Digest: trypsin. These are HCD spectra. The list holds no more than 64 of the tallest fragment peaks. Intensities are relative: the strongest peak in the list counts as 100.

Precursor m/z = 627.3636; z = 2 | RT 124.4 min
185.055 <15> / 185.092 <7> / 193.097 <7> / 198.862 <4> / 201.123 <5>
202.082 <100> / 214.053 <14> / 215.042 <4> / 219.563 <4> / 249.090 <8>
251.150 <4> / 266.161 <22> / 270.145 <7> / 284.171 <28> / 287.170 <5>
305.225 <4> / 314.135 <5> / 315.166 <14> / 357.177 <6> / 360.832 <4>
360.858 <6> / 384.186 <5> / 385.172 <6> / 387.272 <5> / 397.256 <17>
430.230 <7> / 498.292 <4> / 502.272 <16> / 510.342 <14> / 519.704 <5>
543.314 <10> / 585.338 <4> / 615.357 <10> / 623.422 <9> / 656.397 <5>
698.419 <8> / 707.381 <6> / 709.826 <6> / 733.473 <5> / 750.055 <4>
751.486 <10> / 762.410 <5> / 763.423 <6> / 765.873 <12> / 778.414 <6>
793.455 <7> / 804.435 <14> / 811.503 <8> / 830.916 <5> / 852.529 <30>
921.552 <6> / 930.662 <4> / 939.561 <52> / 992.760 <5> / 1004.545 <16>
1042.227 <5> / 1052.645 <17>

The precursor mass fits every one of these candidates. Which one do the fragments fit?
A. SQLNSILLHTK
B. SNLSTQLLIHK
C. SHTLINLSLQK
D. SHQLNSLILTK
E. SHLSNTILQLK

Option: B; peptide: SNLSTQLLIHK.

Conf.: 0.99
Peak annotations: y2 284.171, y3 397.256, y4 510.342, y5 623.422, y6 751.486, y7 852.529, y8 939.561, y9 1052.645, b2 202.082, b3 315.166, y2-H2O 266.161, y8-H2O 921.552, b2-NH3 185.055, b4-H2O 384.186, b4-NH3 385.172, a3 287.170, internal LS 201.123, internal IH 251.150, internal LSTQ 430.230